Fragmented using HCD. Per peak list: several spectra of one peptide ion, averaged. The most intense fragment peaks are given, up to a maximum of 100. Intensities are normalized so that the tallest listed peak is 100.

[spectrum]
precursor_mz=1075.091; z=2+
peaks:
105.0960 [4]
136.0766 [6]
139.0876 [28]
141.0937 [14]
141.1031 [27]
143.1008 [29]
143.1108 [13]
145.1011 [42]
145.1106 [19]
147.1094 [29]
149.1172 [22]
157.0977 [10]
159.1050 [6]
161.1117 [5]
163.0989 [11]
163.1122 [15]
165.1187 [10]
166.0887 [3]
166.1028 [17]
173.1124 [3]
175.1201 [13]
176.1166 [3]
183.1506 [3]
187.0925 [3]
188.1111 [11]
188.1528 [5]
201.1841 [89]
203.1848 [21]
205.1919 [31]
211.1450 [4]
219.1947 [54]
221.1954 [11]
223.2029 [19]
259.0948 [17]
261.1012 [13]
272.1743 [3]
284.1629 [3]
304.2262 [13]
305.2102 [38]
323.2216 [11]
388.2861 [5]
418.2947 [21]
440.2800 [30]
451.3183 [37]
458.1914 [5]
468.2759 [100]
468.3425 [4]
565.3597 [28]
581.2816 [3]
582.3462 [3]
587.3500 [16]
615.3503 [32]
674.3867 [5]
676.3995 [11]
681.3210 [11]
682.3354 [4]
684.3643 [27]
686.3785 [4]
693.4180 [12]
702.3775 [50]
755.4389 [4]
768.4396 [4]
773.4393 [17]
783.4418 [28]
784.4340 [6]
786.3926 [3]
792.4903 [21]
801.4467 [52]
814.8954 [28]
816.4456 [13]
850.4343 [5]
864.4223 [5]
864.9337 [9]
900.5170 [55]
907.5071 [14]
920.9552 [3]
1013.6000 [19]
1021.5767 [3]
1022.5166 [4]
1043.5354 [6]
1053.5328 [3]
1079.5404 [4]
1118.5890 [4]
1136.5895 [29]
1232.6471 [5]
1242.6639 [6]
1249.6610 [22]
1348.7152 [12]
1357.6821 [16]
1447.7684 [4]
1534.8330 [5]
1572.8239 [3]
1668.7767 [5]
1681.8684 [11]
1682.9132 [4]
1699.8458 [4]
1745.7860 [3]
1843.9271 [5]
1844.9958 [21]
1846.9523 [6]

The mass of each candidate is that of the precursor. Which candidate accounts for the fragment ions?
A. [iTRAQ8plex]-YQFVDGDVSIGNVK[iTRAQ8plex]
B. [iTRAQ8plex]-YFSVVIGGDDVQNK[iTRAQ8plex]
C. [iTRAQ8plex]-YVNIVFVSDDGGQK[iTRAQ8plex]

B.

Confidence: very strong
Annotated peaks: 136.0766 imm Y, 305.2102 intact tag, 440.2800 a1, 451.3183 y1, 458.1914 internal DDVQ, 468.2759 b1, 565.3597 y2, 587.3500 a2, 615.3503 b2, 674.3867 a3, 676.3995 y3-17, 684.3643 b3-18, 693.4180 y3, 702.3775 b3, 773.4393 a4, 783.4418 b4-18, 784.4340 b4-18+i, 792.4903 y4, 801.4467 b4, 900.5170 b5, 907.5071 y5, 1013.6000 b6, 1022.5166 y6, 1079.5404 y7, 1118.5890 y8-18, 1136.5895 y8, 1232.6471 y9-17, 1242.6639 b9, 1249.6610 y9, 1348.7152 y10, 1357.6821 b10, 1447.7684 y11, 1534.8330 y12, 1681.8684 y13